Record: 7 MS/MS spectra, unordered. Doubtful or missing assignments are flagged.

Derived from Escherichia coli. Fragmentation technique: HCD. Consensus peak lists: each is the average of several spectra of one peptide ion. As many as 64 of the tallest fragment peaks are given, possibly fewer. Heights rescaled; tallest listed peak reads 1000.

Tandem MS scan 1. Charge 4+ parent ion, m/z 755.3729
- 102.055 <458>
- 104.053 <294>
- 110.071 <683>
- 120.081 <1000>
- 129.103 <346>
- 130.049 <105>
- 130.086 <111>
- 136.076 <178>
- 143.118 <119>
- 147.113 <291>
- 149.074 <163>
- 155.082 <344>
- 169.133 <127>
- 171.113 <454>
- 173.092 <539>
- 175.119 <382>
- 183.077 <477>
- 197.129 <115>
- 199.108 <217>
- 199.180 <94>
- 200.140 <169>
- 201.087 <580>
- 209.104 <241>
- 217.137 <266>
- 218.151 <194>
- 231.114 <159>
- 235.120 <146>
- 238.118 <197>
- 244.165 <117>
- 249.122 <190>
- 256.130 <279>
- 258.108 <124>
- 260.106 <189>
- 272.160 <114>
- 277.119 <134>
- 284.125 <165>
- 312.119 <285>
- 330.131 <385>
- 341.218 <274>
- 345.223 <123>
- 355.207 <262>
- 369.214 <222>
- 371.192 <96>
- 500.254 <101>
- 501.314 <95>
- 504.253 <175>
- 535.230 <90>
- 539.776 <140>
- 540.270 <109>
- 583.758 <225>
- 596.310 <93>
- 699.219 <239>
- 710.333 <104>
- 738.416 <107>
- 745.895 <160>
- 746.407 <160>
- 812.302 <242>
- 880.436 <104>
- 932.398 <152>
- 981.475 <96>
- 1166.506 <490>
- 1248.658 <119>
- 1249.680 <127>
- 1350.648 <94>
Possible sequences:
  EAEFPTGIMLEQHAIAIPHC[+162.0528]EAIHAK | toss-up, 60%
Fragment annotation: 147.113 y1 +K, 218.151 y2 +A, 355.207 y3 +H, 201.087 b2 +EA, 330.131 b3 +E, 129.103 y1-H2O, 130.086 y1-NH3, 200.140 y2-H2O, 183.077 b2-H2O, 312.119 b3-H2O, 102.055 a1, 173.092 a2, 238.118 int(PTG-H2O), 256.130 int(PTG), 272.160 int(TGI), 369.214 int(PTGI), 371.192 int(LEQ), 500.254 int(PTGIM), 104.053 Imm-M, 110.071 Imm-H, 120.081 Imm-F

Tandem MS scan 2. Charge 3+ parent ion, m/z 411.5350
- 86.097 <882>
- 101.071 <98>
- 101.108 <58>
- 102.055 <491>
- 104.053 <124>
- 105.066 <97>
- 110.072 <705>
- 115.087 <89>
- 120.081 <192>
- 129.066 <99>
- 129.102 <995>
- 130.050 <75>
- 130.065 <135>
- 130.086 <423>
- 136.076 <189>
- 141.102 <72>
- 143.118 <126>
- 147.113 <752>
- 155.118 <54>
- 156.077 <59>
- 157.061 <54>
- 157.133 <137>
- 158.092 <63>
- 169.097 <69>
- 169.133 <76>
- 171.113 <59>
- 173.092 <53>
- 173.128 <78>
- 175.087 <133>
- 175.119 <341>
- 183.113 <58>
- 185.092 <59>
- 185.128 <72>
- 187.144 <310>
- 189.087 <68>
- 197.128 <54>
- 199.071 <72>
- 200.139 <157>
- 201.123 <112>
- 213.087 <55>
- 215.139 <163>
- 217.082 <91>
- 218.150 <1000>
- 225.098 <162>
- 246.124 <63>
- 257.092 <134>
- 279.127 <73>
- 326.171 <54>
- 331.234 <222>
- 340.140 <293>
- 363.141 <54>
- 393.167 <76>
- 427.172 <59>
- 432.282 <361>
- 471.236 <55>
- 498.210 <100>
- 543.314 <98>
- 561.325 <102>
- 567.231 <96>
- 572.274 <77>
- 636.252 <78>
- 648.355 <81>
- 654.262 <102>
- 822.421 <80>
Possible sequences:
  AW[+15.9949]HSSSETIAK | very likely, 95%
Fragment annotation: 147.113 y1 +K, 218.150 y2 +A, 331.234 y3 +I, 432.282 y4 +T, 561.325 y5 +E, 648.355 y6 +S, 822.421 y8 +SS, 498.210 b4, 129.102 y1-H2O, 130.086 y1-NH3, 200.139 y2-H2O, 201.123 y2-NH3, 543.314 y5-H2O, 471.236 y9-H2O++, 572.274 y10-H2O++, 393.167 b3-H2O, 567.231 b5-H2O, 654.262 b6-H2O, 246.124 a2, 157.133 int(IA-CO), 185.128 int(IA), 187.144 int(TI-CO), 189.087 int(SE-CO), 197.128 int(TI-H2O), 199.071 int(SE-H2O), 215.139 int(TI), 217.082 int(SE), 225.098 int(HS), 340.140 int(W[+15.9949]H), 427.172 int(W[+15.9949]HS), 86.097 Imm-L/I, 101.108 Imm-K, 102.055 Imm-E, 110.072 Imm-H

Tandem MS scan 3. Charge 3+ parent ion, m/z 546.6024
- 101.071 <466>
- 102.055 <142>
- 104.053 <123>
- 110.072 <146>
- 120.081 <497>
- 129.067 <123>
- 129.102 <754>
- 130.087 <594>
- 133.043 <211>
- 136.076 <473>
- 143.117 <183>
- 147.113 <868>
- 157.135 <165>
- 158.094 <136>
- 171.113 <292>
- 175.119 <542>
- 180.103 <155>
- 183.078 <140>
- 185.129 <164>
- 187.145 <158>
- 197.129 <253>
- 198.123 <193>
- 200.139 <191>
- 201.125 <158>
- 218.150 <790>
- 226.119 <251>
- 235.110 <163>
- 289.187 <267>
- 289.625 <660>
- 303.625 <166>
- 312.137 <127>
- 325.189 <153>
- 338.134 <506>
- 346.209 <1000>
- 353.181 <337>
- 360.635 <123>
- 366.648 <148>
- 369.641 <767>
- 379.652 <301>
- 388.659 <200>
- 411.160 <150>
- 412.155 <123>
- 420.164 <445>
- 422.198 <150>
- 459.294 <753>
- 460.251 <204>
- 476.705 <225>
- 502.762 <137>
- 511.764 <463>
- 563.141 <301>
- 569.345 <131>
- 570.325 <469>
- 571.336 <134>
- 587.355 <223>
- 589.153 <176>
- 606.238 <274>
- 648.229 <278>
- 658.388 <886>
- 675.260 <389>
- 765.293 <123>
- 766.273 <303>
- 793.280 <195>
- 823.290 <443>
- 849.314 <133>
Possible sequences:
  GSVNPEC[+57.0215]TLAQLGAAK with a sodium ion in place of a proton (+21.982 Da); the site is not settled | near certain, 99%
Fragment annotation: 147.113 y1 +K, 218.150 y2 +A, 289.187 y3 +A, 346.209 y4 +G, 459.294 y5 +L, 587.355 y6 +Q, 658.388 y7 +A, 129.102 y1-H2O, 130.087 y1-NH3, 200.139 y2-H2O, 201.125 y2-NH3, 570.325 y6-NH3, 226.119 b3-H2O, 849.314 b8-H2O, 101.071 Imm-Q, 133.043 Imm-C(cam), 571.336 y6-NH3 13C

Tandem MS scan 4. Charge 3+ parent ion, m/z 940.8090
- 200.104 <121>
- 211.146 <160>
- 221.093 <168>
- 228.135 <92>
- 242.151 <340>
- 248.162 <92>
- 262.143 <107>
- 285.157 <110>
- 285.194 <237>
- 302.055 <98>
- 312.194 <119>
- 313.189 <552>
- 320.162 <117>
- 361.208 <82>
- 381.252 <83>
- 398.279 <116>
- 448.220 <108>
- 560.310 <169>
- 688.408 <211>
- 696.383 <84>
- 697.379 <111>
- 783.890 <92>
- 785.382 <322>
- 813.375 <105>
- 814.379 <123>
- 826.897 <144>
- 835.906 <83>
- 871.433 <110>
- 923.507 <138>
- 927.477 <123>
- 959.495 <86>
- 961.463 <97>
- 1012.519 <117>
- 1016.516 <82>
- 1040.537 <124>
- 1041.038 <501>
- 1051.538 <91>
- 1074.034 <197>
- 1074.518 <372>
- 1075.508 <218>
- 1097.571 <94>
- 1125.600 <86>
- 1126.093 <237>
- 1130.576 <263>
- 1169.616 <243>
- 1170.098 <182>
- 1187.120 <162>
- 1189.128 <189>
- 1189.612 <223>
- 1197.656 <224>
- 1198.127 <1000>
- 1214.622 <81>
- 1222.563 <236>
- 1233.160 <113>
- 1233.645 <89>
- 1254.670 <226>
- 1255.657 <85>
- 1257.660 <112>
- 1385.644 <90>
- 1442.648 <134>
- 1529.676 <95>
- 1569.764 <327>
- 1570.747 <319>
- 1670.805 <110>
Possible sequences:
  YGVQLIDAAYETHEEKGEVPVMITK | very likely, 90%
Fragment annotation: 248.162 y2 +TK, 688.408 y6, 1016.516 y18++, 1074.034 y19++ +D, 1130.576 y20++ +I, 1187.120 y21++ +L, 221.093 b2 +YG, 320.162 b3 +V, 448.220 b4 +Q, 1074.518 y19++ 13C

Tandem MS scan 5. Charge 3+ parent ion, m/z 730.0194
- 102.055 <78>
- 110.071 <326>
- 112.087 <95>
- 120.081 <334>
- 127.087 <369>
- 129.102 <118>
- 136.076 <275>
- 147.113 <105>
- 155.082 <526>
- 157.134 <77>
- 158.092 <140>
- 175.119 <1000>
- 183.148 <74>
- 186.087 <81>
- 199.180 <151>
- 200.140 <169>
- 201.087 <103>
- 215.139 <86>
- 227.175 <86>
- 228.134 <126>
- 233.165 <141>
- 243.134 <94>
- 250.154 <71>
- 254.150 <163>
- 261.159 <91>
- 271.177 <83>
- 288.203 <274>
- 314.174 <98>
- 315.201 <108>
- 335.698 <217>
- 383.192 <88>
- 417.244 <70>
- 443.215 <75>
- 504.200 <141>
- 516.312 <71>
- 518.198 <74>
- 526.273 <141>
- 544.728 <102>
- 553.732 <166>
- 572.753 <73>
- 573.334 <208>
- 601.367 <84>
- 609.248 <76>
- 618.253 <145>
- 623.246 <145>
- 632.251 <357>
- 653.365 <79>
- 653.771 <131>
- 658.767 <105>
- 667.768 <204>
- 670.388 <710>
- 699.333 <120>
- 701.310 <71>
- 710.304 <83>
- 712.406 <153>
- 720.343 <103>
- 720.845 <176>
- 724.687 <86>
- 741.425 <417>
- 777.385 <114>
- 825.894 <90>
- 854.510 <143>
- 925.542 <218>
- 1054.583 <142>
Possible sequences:
  GPLDHDGFSAVEAIAPGVIER and a potassium ion in place of a proton (+37.956 Da), position not fixed by the fragments | near certain, 98%
Fragment annotation: 175.119 y1 +R, 417.244 y3 +IE, 516.312 y4 +V, 573.334 y5 +G, 670.388 y6 +P, 335.698 y6++, 741.425 y7 +A, 854.510 y8 +I, 925.542 y9 +A, 777.385 y15++, 155.082 b2 +GP, 383.192 b4 +LD, 632.251 b12++, 667.768 b13++ +A, 158.092 y1-NH3, 653.365 y6-NH3, 825.894 y16-H2O++, 250.154 b3-H2O, 623.246 b12-H2O++, 658.767 b13-H2O++, 127.087 a2, 215.139 int(IE-CO), 243.134 int(IE), 254.150 int(PGV), 102.055 Imm-E, 110.071 Imm-H, 112.087 Imm-R-NH3, 120.081 Imm-F

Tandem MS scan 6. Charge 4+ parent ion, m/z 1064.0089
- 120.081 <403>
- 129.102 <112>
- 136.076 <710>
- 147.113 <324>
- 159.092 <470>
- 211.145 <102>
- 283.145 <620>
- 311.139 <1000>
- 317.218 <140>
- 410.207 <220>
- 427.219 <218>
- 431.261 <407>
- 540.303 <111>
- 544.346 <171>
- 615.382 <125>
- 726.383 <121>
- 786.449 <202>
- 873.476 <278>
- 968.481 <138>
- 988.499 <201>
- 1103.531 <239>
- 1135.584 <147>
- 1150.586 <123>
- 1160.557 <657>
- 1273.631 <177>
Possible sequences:
  YFVPITDLWGGQLSYIGFTNFDWGSDLGDDSGNAINGIK | very likely, 90%
Fragment annotation: 147.113 y1 +K, 317.218 y3 +GI, 431.261 y4 +N, 544.346 y5 +I, 615.382 y6 +A, 786.449 y8 +GN, 873.476 y9 +S, 988.499 y10 +D, 1103.531 y11 +D, 1160.557 y12 +G, 1273.631 y13 +L, 311.139 b2 +YF, 410.207 b3 +V, 1135.584 b9, 129.102 y1-H2O, 283.145 a2, 211.145 int(PI), 427.219 int(PITD), 540.303 int(PITDL), 726.383 int(PITDLW), 120.081 Imm-F, 136.076 Imm-Y, 159.092 Imm-W

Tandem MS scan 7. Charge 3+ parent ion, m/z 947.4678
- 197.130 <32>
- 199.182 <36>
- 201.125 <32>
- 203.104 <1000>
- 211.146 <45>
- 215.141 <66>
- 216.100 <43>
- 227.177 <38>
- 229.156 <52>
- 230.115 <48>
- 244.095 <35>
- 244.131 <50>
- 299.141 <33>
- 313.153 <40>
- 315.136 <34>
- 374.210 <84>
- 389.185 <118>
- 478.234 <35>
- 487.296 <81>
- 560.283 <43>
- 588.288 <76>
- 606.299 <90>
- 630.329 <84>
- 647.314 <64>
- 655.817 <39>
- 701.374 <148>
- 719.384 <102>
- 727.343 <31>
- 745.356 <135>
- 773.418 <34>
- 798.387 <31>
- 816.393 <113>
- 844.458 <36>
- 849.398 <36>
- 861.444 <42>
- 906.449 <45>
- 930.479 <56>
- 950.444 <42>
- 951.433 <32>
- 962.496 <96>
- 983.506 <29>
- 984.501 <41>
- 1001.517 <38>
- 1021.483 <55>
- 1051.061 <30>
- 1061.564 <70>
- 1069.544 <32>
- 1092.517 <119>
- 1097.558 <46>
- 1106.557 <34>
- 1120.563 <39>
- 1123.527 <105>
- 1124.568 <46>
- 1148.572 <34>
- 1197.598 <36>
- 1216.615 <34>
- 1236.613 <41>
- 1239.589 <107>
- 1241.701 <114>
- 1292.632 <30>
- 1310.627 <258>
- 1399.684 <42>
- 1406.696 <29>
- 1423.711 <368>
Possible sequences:
  YYNSAIHTAAFALPQYLQDALASQPS | very likely, 90%
Fragment annotation: 203.104 y2 +PS, 849.398 b7, 950.444 b8 +T, 1021.483 b9 +A, 1092.517 b10 +A, 1239.589 b11 +F, 1310.627 b12 +A, 655.817 b12++, 1423.711 b13 +L, 906.449 b16++ +PQY, 313.153 y3-H2O, 1399.684 y13-H2O, 1406.696 b13-NH3, 299.141 a2, 211.146 int(LP), 216.100 int(SQ), 244.095 int(QD), 244.131 int(TAA), 315.136 int(QDA), 389.185 int(PQY), 630.329 int(PQYLQ), 745.356 int(PQYLQD), 951.433 b8 13C